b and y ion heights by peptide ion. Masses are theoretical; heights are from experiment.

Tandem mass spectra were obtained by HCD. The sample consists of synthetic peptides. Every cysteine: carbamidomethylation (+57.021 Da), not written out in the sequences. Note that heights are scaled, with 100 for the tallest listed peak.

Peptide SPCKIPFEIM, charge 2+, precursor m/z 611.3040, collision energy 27
150.058	27	y1
185.092	8	b2
263.142	31	y2
415.715	5	b7++
473.218	5	b4
480.236	82	b8++
536.778	39	b9++
567.788	16	y9++
586.302	49	b5
636.306	19	y5
830.423	17	b7
959.466	100	b8
1037.516	14	y8
1072.550	23	b9

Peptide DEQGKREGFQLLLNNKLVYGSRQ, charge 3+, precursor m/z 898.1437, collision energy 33
147.076	18	y1
245.077	22	b2
303.178	4	y2
373.135	10	b3
390.210	4	y3
422.201	3	b7++
430.157	3	b4
447.231	26	y4
475.775	5	y8++
524.246	4	b9++
588.276	23	b10++
589.817	8	y10++
610.294	68	y5
644.818	43	b11++
646.359	7	y11++
701.360	22	b12++
702.902	6	y12++
709.363	92	y6
714.353	6	b6
757.902	5	b13++
814.923	6	b14++
822.447	100	y7
871.945	3	b15++
935.992	7	b16++
950.542	25	y8
992.534	8	b17++
1042.068	4	b18++
1064.585	22	y9
1175.544	8	b10
1178.628	33	y10
1224.677	4	y21++
1288.628	8	b11
1291.712	21	y11
1401.712	5	b12
1404.796	4	y12

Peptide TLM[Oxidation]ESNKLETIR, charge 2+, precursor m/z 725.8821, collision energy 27
175.119	22	y1
215.139	42	b2
362.174	7	b3
389.251	21	y3
480.777	5	y8++
491.217	6	b4
518.293	16	y4
618.816	100	y10++
631.377	26	y5
675.358	17	y11++
759.472	15	y6
873.515	17	y7
960.547	33	y8
1062.514	7	b9
1089.590	36	y9
1236.625	20	y10

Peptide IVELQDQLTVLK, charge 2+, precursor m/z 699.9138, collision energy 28
147.113	30	y1
213.160	97	b2
260.197	30	y2
342.202	73	b3
359.265	13	y3
455.286	13	b4
460.313	27	y4
472.774	9	y8++
529.316	7	y9++
573.397	14	y5
593.838	16	y10++
643.372	11	y11++
698.372	6	b6
701.456	13	y6
816.483	47	y7
826.430	6	b7
944.541	63	y8
1040.562	8	b9
1057.625	50	y9
1186.668	100	y10
1285.736	10	y11

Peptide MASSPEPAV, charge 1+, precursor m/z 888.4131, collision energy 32
189.123	5	y2
203.085	10	b2
286.176	100	y3
377.149	6	b4
512.271	24	y5
603.244	9	b6

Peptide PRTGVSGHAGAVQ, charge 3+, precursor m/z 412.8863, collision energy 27
147.076	24	y1
206.619	1	b4++
246.145	1	y2
254.161	1	b2
256.153	1	b5++
355.209	1	b3
396.709	15	b8++
412.230	2	b4
432.228	12	b9++
445.241	1	y5
460.738	58	b10++
496.257	100	b11++
511.299	1	b5
545.791	17	b12++
598.331	1	b6
655.352	3	b7
792.411	2	b8
863.448	1	b9
991.507	1	b11

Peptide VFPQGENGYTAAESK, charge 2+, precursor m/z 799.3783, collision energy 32
147.113	8	y1
234.145	26	y2
247.144	8	b2
363.187	8	y3
434.225	13	y4
505.262	11	y5
606.309	17	y6
627.784	3	y12++
676.310	100	y13++
749.844	8	y14++
769.373	6	y7
826.394	13	y8
940.437	18	y9
1069.480	6	y10
1126.501	50	y11
1254.560	9	y12
1351.612	20	y13

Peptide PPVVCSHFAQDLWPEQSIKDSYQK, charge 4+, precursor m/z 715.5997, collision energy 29
147.113	23	y1
275.171	4	y2
294.181	6	b3
389.189	36	b7++
393.250	5	b4
462.723	25	b8++
484.756	8	y8++
498.242	20	b9++
525.267	15	y4
548.785	11	y9++
553.280	4	b5
562.271	18	b10++
619.785	100	b11++
622.307	4	y15+++
640.294	15	y5
661.833	68	y11++
676.327	60	b12++
754.873	20	y12++
768.389	20	y6
769.366	28	b13++
777.371	24	b7
811.415	10	y13++
823.050	3	y20+++
856.073	5	y21+++
868.928	8	y14++
881.473	10	y7
889.095	5	y22+++
921.446	17	y23+++
932.957	7	y15++
968.505	23	y8
995.477	4	b9
1042.010	4	y17++
1096.563	8	y9
1225.606	6	y10
1322.659	36	y11
1351.646	4	b12
1537.726	6	b13

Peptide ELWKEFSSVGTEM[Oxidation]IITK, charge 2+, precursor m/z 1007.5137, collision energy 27
147.113	33	y1
243.134	29	b2
248.160	58	y2
361.245	35	y3
429.213	34	b3
557.308	20	b4
621.364	13	y5
686.351	63	b5
793.411	67	y14++
833.419	40	b6
851.454	17	y7
886.450	53	y15++
908.476	100	y8
920.451	19	b7
1094.576	55	y10
1106.552	43	b9
1163.573	15	b10
1181.608	66	y11
1328.677	73	y12
1457.719	77	y13
1766.867	14	b15

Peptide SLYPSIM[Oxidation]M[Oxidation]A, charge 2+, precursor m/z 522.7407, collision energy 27
201.123	55	b2
237.090	19	y2
364.187	19	b3
384.126	23	y3
461.239	9	b4
661.356	4	b6
681.295	100	y6
844.358	31	y7

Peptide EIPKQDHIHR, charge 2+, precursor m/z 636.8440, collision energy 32
175.119	8	y1
312.178	6	y2
467.254	5	y7++
515.781	100	y8++
562.321	10	y4
572.323	4	y9++
677.348	6	y5
805.406	11	y6
1030.554	18	y8

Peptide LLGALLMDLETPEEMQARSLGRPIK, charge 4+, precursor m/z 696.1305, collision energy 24
147.113	4	y1
227.175	32	b2
284.197	20	b3
355.234	19	b4
468.318	16	b5
537.959	58	y14+++
571.642	23	y15+++
581.402	11	b6
628.866	6	y11++
690.693	10	y18+++
693.388	8	y12++
712.443	5	b7
734.373	6	y19+++
757.909	6	y13++
772.068	11	y20+++
806.435	100	y14++
809.763	4	y21+++
827.470	21	b8
833.442	79	y22+++
841.442	3	b23+++
852.449	20	y23+++
856.959	37	y15++
921.481	21	y16++
940.554	6	b9
978.023	5	y17++
1035.536	12	y18++
1069.596	8	b10
1101.056	8	y19++

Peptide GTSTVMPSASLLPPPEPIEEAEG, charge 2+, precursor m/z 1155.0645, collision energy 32
159.076	1	b2
205.082	1	y2
276.119	1	y3
347.156	1	b4
405.162	1	y4
446.225	2	b5
534.204	1	y5
577.265	2	b6
674.318	1	b7
744.341	11	y7
832.387	1	b9
919.419	1	b10
970.436	8	y9
1032.503	2	b11
1067.489	24	y10
1145.587	4	b12
1164.542	100	y11
1277.626	2	y12
1565.788	1	b16
1732.864	1	y17